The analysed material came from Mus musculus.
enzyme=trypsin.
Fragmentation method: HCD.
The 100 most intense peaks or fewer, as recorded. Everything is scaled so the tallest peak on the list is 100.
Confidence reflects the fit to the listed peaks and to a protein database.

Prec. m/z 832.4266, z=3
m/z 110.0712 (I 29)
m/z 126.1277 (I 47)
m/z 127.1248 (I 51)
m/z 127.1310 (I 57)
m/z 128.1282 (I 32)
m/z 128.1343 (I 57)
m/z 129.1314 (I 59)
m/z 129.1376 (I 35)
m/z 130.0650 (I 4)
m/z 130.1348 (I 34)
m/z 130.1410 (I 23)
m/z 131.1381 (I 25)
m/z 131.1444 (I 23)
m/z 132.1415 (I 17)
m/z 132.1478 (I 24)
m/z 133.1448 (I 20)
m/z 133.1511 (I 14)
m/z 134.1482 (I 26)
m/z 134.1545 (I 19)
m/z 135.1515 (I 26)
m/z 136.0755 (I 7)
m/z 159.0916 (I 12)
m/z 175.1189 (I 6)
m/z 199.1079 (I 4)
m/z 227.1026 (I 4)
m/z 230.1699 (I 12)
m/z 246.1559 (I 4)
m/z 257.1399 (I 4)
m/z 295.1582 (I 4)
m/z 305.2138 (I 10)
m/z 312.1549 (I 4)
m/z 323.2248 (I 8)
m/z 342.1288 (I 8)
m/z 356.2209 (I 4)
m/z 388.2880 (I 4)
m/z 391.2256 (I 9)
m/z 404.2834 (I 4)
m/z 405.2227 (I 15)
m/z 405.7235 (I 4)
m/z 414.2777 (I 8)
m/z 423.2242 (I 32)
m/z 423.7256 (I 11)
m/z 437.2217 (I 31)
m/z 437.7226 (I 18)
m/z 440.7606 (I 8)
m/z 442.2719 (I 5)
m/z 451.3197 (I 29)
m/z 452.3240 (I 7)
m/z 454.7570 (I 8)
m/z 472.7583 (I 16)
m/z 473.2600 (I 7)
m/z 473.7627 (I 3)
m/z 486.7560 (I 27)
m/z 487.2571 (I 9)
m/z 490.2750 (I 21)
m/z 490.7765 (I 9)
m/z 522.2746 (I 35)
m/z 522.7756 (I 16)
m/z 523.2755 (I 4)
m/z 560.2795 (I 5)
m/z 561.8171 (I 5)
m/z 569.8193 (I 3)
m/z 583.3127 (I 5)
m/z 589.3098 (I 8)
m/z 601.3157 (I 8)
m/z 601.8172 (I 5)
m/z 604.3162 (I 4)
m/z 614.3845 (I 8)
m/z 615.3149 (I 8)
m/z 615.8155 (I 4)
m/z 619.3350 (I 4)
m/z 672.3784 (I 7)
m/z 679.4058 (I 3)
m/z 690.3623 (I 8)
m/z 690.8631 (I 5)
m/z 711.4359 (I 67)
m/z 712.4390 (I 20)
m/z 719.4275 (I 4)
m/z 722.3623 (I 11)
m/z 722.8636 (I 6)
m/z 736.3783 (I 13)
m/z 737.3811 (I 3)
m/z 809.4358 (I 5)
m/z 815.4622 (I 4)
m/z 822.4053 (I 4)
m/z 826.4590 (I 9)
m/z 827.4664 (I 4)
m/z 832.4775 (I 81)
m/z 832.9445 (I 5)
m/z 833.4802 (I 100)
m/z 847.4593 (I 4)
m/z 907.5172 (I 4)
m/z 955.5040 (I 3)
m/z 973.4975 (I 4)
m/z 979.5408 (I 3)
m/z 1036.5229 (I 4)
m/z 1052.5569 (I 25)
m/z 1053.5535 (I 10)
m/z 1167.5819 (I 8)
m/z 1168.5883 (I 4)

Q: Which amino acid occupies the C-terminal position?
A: Lysine, symbol K.

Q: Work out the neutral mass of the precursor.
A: 2494.258 Da, found by subtracting 1.00728 from the m/z and multiplying the difference by 3.

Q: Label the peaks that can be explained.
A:
y3: 711.4359
tag reporter: 129.1314
tag reporter: 127.1310
tag reporter: 128.1343
tag reporter: 127.1248
tag reporter: 126.1277
tag reporter: 129.1376
b6^2: 522.2746
tag reporter: 130.1348
tag reporter: 128.1282
b4^2: 437.2217
immonium H: 110.0712
y1: 451.3197
b5^2: 486.7560
tag reporter: 135.1515
tag reporter: 134.1482
tag reporter: 131.1381
y6: 1052.5569
tag reporter: 132.1478
tag reporter: 131.1444
tag reporter: 130.1410
y3 M+1: 712.4390
tag reporter: 133.1448
tag reporter: 134.1545
b4^2 M+1: 437.7226
tag reporter: 132.1415
b6^2 M+1: 522.7756
y4-NH3^2: 405.2227
tag reporter: 133.1511
b3: 736.3783
immonium W: 159.0916
b9^2: 722.3623
y6 M+1: 1053.5535
cleaved tag: 305.2138
y4: 826.4590
b5^2 M+1: 487.2571
y2: 614.3845
y7: 1167.5819
int. DPE: 342.1288
b2: 589.3098
b7^2: 615.3149
a1: 414.2777
y1 M+1: 452.3240
immonium Y: 136.0755
b3-CH4SO: 672.3784
b9^2 M+1: 722.8636
y4-NH3: 809.4358
b1: 442.2719
b6^2 M+2: 523.2755
y3^2: 356.2209
y4 M+1: 827.4664
b2^2: 295.1582
int. PE: 227.1026
y7 M+1: 1168.5883
int. VDP: 312.1549
y4-NH3^2 M+1: 405.7235
b7^2 M+1: 615.8155
int. PE-CO: 199.1079
b6-CH4SO: 979.5408
b3 M+1: 737.3811
y5: 955.5040

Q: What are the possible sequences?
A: [TMTpro]-HM[Oxidation]FHVAWVDPEDPYK[TMTpro] 99%

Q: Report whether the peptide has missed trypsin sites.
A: It has none.

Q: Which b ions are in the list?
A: b1, b2, b3, b4, b5, b6, b7 and b9.

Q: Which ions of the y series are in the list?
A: y1, y2, y3, y4, y5, y6 and y7.

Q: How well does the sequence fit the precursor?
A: The m/z calculates to 832.4273, so the error is -0.8 ppm.